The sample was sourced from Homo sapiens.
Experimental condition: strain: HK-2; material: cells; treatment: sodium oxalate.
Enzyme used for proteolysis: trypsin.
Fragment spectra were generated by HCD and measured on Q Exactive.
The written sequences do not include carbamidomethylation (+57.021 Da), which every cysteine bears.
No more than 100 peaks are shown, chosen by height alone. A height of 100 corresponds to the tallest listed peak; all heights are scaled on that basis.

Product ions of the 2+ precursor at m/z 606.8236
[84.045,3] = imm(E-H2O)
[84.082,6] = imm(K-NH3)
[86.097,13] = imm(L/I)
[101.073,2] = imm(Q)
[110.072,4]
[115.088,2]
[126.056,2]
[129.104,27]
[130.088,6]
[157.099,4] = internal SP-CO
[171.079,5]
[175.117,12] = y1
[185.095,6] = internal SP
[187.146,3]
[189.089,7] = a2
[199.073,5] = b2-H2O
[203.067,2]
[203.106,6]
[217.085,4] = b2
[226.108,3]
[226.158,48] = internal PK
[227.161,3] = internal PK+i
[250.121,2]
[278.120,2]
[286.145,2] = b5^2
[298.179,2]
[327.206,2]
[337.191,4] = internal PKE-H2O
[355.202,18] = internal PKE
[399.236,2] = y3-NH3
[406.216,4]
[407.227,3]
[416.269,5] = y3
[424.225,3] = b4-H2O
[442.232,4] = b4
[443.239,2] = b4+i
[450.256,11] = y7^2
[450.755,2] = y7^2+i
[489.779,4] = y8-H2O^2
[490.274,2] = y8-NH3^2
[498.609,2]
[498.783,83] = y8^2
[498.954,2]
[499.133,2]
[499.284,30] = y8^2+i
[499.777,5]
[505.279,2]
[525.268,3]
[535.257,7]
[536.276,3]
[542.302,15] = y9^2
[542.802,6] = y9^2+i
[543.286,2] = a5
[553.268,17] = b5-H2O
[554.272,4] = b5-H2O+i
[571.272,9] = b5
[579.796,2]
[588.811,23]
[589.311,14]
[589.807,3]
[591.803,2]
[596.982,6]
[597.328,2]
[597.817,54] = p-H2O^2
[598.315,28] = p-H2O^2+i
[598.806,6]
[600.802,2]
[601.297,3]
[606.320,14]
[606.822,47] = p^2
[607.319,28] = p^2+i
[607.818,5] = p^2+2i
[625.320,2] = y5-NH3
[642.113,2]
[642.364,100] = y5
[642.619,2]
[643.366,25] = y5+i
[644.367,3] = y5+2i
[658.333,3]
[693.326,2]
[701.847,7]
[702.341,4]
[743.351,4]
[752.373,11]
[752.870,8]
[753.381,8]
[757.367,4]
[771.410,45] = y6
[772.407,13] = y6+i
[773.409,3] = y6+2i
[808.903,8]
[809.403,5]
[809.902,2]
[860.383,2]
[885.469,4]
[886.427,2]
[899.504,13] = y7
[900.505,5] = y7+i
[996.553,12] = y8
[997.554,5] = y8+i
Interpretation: ESPKEPEQLR
Assignment confidence: 99%
PTMs: none
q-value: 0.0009
Neutral mass: 1211.633 Da
Peptide ends: one end was not made by the enzyme